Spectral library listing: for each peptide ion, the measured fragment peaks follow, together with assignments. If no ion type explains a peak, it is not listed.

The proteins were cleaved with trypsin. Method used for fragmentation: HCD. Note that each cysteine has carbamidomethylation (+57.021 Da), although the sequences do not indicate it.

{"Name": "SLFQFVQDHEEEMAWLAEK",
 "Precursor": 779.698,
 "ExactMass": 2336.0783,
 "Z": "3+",
 "peakList": [[173.129, 1.00, "a2"], [201.124, 0.41, "b2"], [258.145, 0.24, "y2-H2O"], [347.194, 0.23, "y3"], [348.193, 0.12, "b3"], [460.275, 0.20, "y4"], [686.816, 0.11, "y11^2"], [808.362, 0.11, "y13^2"], [857.893, 0.11, "y14^2"], [931.421, 0.31, "y15^2"], [931.928, 0.39, "y15^2 iso1"], [1068.992, 0.12, "y17^2"], [1069.491, 0.25, "y17^2 iso1"], [1106.520, 0.14, "y9"]]}
Assignment confidence: fairly confident, 90%

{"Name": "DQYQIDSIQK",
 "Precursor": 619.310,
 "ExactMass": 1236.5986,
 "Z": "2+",
 "peakList": [[86.097, 0.28, "Imm-L/I"], [88.040, 0.20, "a1"], [101.072, 0.12, "Imm-Q"], [129.103, 1.00, "y1-H2O"], [130.087, 0.14, "y1-NH3"], [136.076, 0.34, "Imm-Y"], [147.113, 0.23, "y1"], [216.098, 0.08, "a2"], [226.085, 0.08, "b2-H2O"], [227.066, 0.17, "b2-NH3"], [244.093, 0.59, "b2"], [257.161, 0.06, "y2-H2O"], [258.145, 0.12, "y2-NH3"], [275.171, 0.10, "y2"], [388.255, 0.05, "y3"], [407.154, 0.06, "b3"], [475.288, 0.14, "y4"], [590.317, 0.15, "y5"], [703.399, 0.19, "y6"], [814.430, 0.12, "y7-NH3"], [831.459, 0.09, "y7"], [994.522, 0.17, "y8"]]}
Assignment confidence: confident, 99%